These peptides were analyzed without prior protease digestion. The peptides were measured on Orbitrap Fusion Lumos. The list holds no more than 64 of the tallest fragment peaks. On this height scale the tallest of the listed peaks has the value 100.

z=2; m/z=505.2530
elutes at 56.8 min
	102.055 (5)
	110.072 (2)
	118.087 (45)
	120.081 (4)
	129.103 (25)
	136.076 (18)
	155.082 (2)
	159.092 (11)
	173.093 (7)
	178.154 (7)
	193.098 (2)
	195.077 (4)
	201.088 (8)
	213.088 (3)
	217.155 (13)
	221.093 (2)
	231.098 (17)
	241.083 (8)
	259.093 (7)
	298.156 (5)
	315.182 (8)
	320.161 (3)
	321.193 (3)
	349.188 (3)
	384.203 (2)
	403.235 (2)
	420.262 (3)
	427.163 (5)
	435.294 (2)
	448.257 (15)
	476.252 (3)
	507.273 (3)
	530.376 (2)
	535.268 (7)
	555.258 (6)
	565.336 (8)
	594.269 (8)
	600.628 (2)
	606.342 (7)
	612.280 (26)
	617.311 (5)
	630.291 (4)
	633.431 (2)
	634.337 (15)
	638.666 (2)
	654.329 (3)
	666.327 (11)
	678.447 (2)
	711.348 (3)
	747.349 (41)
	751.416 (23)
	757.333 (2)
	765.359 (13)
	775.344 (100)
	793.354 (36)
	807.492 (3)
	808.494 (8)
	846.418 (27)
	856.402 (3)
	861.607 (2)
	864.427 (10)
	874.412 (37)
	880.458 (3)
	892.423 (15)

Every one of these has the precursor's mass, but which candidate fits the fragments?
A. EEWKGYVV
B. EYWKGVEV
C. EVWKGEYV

Option A.

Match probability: 0.99
What each peak is: 102.055 [a1]; 118.087 [y1]; 136.076 [immonium Y]; 159.092 [immonium W]; 193.098 [GY-CO internal]; 217.155 [y2]; 221.093 [GY internal]; 231.098 [a2]; 241.083 [b2-H2O]; 259.093 [b2]; 315.182 [WK internal]; 320.161 [GYV internal]; 349.188 [KGY internal]; 427.163 [b3-H2O]; 448.257 [KGYV internal]; 535.268 [WKGY internal]; 555.258 [b4-H2O]; 565.336 [y5]; 612.280 [b5-H2O]; 630.291 [b5]; 751.416 [y6]; 765.359 [a6]; 775.344 [b6-H2O]; 793.354 [b6]; 864.427 [a7]; 874.412 [b7-H2O]; 880.458 [y7]; 892.423 [b7]